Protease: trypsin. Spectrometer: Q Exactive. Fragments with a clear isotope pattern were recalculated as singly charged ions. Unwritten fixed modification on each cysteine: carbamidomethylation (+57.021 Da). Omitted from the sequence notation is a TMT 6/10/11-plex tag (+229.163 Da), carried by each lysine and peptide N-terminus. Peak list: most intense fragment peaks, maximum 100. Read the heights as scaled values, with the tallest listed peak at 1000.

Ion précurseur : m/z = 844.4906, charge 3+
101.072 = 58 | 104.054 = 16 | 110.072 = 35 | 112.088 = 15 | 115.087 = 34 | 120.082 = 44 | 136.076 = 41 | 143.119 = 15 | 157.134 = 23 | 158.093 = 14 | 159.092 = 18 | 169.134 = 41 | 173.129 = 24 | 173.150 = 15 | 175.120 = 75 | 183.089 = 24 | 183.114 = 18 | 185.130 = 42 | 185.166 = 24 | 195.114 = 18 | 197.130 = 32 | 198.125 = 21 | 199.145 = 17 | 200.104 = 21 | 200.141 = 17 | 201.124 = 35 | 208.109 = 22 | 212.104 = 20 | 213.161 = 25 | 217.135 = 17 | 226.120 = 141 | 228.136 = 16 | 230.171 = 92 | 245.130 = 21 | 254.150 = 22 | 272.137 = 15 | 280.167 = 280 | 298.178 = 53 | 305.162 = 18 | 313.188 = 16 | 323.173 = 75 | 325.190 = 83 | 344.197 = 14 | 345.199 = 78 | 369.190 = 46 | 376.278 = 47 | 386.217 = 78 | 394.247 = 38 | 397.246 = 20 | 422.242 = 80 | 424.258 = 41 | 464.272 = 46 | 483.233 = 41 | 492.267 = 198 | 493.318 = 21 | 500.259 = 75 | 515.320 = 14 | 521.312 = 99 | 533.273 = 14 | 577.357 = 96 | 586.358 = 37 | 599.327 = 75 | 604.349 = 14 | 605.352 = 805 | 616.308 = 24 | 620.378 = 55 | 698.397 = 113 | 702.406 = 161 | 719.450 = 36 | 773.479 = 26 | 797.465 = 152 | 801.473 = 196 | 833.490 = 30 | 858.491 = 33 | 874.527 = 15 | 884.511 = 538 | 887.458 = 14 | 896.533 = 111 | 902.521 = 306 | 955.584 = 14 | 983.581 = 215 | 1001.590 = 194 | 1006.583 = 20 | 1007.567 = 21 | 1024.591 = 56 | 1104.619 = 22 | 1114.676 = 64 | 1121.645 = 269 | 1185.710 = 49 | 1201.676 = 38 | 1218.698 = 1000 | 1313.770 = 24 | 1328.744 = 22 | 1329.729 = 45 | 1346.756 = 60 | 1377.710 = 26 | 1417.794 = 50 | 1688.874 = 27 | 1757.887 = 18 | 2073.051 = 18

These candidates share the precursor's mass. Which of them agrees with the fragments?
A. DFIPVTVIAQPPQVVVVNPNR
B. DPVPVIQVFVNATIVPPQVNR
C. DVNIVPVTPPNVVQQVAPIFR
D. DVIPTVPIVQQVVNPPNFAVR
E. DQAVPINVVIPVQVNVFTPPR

A fits best.

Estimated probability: 99%
Fragment assignments:
- Q immonium, 101.072
- R-NH3 immonium, 112.088
- F immonium, 120.082
- int. IA-CO, 157.134
- y1-NH3, 158.093
- int. PV-CO, 169.134
- int. VT-CO, 173.129
- y1, 175.120
- int. VT-H2O, 183.114
- int. IA, 185.130
- int. VI-CO, 185.166
- int. PP, 195.114
- int. PV, 197.130
- int. QP-CO, 198.125
- int. VV, 199.145
- int. AQ, 200.104
- int. QV-CO, 200.141
- int. VT, 201.124
- int. NP, 212.104
- int. VI, 213.161
- int. QP, 226.120
- int. QV, 228.136
- cleaved tag, 230.171
- y2-NH3, 272.137
- int. PVT-H2O, 280.167
- int. PVT, 298.178
- int. IAQ, 313.188
- int. QPP, 323.173
- int. PQV, 325.190
- b1, 345.199
- y3-NH3, 369.190
- y3, 386.217
- int. PVTV, 397.246
- int. PPQV, 422.242
- int. PQVV, 424.258
- a2, 464.272
- y4-NH3, 483.233
- b2, 492.267
- y4, 500.259
- int. PPQVV, 521.312
- a3, 577.357
- y5, 599.327
- b3, 605.352
- int. PPQVVV, 620.378
- y6, 698.397
- b4, 702.406
- a5, 773.479
- y7, 797.465
- b5, 801.473
- a6, 874.527
- b6-H2O, 884.511
- y8, 896.533
- b6, 902.521
- b7-H2O, 983.581
- b7, 1001.590
- y9-NH3, 1007.567
- y9, 1024.591
- y10-NH3, 1104.619
- b8, 1114.676
- y10, 1121.645
- b9, 1185.710
- y11-NH3, 1201.676
- y11, 1218.698
- b10, 1313.770
- y12-NH3, 1329.729
- y12, 1346.756
- y13, 1417.794